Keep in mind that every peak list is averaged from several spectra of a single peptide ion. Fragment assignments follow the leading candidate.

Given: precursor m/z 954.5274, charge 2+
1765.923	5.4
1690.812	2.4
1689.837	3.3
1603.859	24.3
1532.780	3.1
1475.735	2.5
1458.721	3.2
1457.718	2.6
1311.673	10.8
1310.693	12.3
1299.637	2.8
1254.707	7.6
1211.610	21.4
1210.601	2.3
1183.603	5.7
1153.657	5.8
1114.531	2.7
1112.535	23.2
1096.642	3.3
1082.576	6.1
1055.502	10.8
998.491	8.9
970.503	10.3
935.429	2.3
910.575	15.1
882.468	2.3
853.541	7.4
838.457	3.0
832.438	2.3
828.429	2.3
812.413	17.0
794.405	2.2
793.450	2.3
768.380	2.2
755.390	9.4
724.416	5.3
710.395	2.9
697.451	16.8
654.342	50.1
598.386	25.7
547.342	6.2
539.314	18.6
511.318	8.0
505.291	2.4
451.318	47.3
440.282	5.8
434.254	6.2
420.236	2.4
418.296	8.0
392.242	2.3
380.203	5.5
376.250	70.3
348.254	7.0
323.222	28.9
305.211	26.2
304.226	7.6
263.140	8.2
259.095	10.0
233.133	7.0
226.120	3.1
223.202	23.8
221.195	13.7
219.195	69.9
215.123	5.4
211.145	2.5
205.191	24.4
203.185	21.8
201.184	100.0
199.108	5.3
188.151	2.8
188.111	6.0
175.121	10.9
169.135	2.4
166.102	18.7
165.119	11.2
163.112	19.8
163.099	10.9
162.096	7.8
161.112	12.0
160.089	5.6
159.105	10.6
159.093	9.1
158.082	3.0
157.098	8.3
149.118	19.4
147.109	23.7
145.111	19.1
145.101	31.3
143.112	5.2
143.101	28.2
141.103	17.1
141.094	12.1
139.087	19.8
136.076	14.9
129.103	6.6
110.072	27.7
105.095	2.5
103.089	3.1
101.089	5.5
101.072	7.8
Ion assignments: 451.318 y1 +K(itraq8), 598.386 y2 +F, 697.451 y3 +V, 853.541 y5 +GV, 910.575 y6 +G, 1096.642 y7 +W, 1153.657 y8 +G, 1254.707 y9 +T, 1532.780 y11 +YD, 376.250 b1 +(itraq8)-A, 539.314 b2 +Y, 654.342 b3 +D, 755.390 b4 +T, 812.413 b5 +G, 998.491 b6 +W, 1055.502 b7 +G, 1112.535 b8 +G, 1211.610 b9 +V, 1310.693 b10 +V, 1457.718 b11 +F, 794.405 b5-18, 348.254 a1, 511.318 a2, 970.503 a6, 1183.603 a9, 136.076 imm Y, 159.093 imm W, 305.211 intact tag, 1458.721 b11 13C
Suggested sequence: (itraq8)-AYDTGWGGVVFK(itraq8) (99%)
Formula: C76[13C]14H134N20[15N]2O23
Calculated mass: 1907.0403 Da
Share of listed intensity explained: 36%
Protein: NAD-dependent dihydropyrimidine dehydrogenase subunit PreA (preA, P25889)
Position in protein: 36-47

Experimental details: The sample under study is from Escherichia coli. Peptides were fragmented with HCD.